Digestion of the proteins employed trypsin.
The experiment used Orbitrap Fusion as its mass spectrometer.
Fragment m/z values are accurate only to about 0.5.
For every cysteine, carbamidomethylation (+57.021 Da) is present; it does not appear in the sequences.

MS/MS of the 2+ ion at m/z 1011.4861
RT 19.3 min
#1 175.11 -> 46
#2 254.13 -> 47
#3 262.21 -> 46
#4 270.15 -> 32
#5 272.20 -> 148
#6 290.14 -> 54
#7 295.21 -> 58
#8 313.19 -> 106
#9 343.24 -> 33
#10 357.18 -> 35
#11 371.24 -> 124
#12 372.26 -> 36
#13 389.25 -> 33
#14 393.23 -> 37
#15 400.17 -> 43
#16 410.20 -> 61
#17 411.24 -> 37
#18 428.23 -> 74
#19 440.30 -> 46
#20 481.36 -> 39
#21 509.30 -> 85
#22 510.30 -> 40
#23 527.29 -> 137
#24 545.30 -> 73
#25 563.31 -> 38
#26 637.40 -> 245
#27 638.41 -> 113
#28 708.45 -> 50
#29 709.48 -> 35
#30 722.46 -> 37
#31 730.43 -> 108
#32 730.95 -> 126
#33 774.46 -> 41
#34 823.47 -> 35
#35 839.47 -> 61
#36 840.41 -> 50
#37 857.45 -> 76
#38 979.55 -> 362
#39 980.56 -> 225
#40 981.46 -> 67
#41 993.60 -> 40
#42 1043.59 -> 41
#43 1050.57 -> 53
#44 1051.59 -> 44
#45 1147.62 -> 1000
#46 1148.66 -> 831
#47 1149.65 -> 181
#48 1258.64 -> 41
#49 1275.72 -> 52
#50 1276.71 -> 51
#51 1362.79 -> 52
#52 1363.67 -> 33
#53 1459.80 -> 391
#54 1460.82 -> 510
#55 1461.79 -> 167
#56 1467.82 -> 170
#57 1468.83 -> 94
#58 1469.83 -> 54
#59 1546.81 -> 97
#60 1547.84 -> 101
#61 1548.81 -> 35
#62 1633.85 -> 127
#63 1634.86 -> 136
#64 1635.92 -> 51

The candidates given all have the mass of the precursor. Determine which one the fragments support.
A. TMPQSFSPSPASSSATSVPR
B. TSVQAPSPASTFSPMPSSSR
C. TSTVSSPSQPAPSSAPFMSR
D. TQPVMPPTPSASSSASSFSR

C

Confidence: 99%
Peaks accounted for:
1147.62 y11
1148.66 y11 M+1
1459.80 y14
979.55 y9
637.40 y5
980.56 y9 M+1
272.20 b3-H2O
1634.86 y16 M+1
1633.85 y16
371.24 b4-H2O
730.43 y14++ or b8-NH3
1547.84 y15 M+1
1546.81 y15
857.45 b9-H2O
545.30 b6-H2O
290.14 b3
1050.57 y10
1275.72 y12
1362.79 y13
1276.71 y12 M+1
708.45 y6
175.11 y1
1051.59 y10 M+1
1258.64 y12-NH3
1043.59 b11
563.31 b6
393.23 y3
1363.67 y13 M+1
389.25 b4